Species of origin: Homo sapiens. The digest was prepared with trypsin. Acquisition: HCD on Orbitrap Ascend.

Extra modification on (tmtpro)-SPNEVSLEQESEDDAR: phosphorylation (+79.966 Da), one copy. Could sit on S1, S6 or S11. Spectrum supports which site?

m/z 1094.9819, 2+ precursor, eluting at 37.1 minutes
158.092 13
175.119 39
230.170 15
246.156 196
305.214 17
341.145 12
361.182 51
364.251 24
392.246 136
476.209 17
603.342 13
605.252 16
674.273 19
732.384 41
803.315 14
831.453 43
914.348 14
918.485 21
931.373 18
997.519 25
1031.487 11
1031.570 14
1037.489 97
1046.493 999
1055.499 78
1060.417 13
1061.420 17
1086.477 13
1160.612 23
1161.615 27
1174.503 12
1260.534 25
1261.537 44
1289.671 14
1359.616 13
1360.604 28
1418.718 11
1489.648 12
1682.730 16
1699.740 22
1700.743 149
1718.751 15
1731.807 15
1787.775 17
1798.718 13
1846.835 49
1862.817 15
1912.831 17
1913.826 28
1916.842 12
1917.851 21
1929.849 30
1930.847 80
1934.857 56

Looking at b6 at 918.485, b7 at 1031.570 and b8 at 1160.612, the match is with S11, not with S6. Modification at S11 explains b1 at 392.246, b4 at 732.384 and b5 at 831.453; modification at S1 does not. The site is S11, and the peptide is written (tmtpro)-SPNEVSLEQES(ph)EDDAR.

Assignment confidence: 99%
Fragment assignments:
  175.119 y1
  246.156 y2
  361.182 y3
  476.209 y4
  605.252 y5
  392.246 b1
  603.342 b3
  732.384 b4
  831.453 b5
  918.485 b6
  1031.570 b7
  1160.612 b8
  158.092 y1-NH3
  674.273 y6-H3PO4
  803.315 y7-H3PO4
  931.373 y8-H3PO4
  1060.417 y9-H3PO4
  1260.534 y11-H3PO4
  1699.740 y15-H3PO4
  364.251 a1
  1086.477 precursor-NH3^2+
  341.145 internal-PNE
  305.214 tag ion
  1061.420 y9-H3PO4 iso1
  1161.615 b8 iso1